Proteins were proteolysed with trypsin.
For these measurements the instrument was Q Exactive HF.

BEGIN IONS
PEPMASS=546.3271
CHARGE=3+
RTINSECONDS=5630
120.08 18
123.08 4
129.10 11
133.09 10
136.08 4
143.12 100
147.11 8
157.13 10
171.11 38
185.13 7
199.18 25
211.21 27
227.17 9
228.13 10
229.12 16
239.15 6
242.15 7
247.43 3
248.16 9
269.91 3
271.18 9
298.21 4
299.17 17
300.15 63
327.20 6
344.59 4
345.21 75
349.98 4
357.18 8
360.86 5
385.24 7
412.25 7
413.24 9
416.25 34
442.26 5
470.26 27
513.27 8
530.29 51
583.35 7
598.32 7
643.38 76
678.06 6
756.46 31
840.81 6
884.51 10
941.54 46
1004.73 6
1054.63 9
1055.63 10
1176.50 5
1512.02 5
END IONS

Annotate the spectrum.
y1-H2O 129.10 | a2 143.12 | y1 147.11 | int AI-CO 157.13 | b2 171.11 | int AI 185.13 | int II-CO 199.18 | int II 227.17 | int LN 228.13 | int ID 229.12 | int GAI 242.15 | y2 248.16 | int AIL 298.21 | int LNA 299.17 | int IDA 300.15 | y3-H2O 327.20 | y3 345.21 | int AILN 412.25 | int IIDA 413.24 | y4 416.25 | a5 442.26 | b5 470.26 | y5-NH3 513.27 | y5 530.29 | b6 583.35 | y6 643.38 | y7 756.46 | y9 884.51 | y10 941.54 | y11 1054.63 | y11 iso1 1055.63

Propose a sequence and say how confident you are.
  GIIDAILGGAILNAPTK - almost certain, 99%

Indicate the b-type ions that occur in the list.
b2, b5 and b6.

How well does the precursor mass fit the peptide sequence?
The error is +2.1 ppm relative to the theoretical m/z of 546.3259.

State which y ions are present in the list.
y1, y2, y3, y4, y5, y6, y7, y9, y10 and y11.